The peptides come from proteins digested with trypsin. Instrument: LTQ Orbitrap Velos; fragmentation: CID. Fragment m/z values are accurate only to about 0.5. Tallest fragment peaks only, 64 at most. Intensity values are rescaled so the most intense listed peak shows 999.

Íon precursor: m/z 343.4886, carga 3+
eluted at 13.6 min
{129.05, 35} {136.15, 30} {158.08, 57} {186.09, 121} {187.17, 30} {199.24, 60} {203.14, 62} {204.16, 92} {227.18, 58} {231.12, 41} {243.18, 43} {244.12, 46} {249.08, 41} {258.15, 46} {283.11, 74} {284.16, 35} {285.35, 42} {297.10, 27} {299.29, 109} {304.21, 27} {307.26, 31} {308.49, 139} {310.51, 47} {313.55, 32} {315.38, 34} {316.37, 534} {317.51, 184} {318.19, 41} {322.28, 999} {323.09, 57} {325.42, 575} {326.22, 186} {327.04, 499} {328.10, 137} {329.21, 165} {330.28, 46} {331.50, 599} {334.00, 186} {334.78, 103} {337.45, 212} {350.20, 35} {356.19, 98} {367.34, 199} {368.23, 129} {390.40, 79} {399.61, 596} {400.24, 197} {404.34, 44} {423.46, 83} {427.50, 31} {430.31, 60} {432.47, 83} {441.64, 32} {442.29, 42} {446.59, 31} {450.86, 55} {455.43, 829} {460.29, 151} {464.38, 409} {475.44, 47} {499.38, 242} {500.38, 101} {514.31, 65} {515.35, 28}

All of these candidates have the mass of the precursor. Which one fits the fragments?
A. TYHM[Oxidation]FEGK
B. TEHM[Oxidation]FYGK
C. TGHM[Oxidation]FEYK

B fits best.

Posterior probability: 99%
Annotation:
m/z 136.15: imm Y
m/z 186.09: y2-18
m/z 203.14: a2
m/z 204.16: y2
m/z 231.12: b2
m/z 331.50: y5(2+) or b5(2+)
m/z 367.34: y3
m/z 399.61: y6(2+)
m/z 464.38: y7(2+)
m/z 514.31: y4